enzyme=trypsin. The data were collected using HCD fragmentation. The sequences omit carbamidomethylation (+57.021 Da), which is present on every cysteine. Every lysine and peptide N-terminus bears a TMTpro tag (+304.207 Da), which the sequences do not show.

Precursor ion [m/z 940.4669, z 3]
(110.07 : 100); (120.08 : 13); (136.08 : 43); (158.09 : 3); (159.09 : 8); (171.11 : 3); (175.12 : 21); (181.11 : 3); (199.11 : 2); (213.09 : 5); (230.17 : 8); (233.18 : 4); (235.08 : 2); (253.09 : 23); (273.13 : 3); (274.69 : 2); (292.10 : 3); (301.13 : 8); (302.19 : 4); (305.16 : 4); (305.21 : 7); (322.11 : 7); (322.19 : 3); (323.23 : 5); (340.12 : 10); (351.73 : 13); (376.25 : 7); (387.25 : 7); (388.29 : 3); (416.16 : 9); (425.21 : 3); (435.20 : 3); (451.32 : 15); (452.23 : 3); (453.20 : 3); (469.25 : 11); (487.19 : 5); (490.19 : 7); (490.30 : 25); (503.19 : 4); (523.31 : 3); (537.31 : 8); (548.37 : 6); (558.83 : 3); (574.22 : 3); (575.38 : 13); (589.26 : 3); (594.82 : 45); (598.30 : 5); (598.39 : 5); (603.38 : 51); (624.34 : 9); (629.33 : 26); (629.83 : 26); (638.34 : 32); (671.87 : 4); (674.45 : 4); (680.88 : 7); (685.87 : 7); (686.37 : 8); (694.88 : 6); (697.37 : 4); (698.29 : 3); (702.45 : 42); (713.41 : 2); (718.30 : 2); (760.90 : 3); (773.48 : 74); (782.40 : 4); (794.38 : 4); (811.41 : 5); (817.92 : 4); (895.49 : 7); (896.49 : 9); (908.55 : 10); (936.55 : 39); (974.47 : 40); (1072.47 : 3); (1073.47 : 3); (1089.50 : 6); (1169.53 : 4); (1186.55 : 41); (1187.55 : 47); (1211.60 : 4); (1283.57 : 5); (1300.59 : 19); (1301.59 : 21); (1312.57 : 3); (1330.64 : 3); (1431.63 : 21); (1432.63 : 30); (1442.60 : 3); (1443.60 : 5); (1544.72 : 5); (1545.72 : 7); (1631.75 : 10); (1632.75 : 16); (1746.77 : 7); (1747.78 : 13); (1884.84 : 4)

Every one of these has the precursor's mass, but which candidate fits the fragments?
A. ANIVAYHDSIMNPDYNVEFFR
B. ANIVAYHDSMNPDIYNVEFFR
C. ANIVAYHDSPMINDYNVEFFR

A. The matched b and y ions number 24 for A, 19 for B and 20 for C.

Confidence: high, 99%
Peak identities: imm. H at 110.07 | b5 at 773.48 | b3 at 603.38 | y9 iso1 at 1187.55 | b8^2 at 594.82 | imm. Y at 136.08 | b4 at 702.45 | y9 at 1186.55 | y7 at 974.47 | b6 at 936.55 | b9^2 at 638.34 | y11 iso1 at 1432.63 | b9-18^2 iso1 at 629.83 | b9-18^2 at 629.33 | b2 at 490.30 | int(HD) at 253.09 | y10 iso1 at 1301.59 | y1 at 175.12 | y11 at 1431.63 | y10 at 1300.59 | y13 iso1 at 1632.75 | a3 at 575.38 | y14 iso1 at 1747.78 | imm. F at 120.08 | y3 at 469.25 | int(HDS) at 340.12 | y13 at 1631.75 | a6 at 908.55 | int(YHD) at 416.16 | b10-18^2 iso1 at 686.37 | int(YH) at 301.13 | b7^2 at 537.31 | b10-18^2 at 685.87 | b1 at 376.25 | int(HDS-18) at 322.11 | y14 at 1746.77 | int(NPDY) at 490.19 | whole tag at 305.21 | y12 iso1 at 1545.72 | y8 at 1089.50 | b10^2 at 694.88 | y6 at 811.41 | int(PD) at 213.09 | y10-17 at 1283.57 | y4 at 598.30 | int(AYHD) at 487.19 | y12 at 1544.72 | y5 at 697.37 | y2-17 at 305.16 | a4 at 674.45 | y6-17 at 794.38 | y9-17 at 1169.53 | int(YHDS) at 503.19 | int(YH-28) at 273.13 | y1-17 at 158.09 | y8-17 at 1072.47 | y2 at 322.19 | int(PDYNV) at 589.26 | int(VA) at 171.11 | y3-17 at 452.23 | int(PDYNVE) at 718.30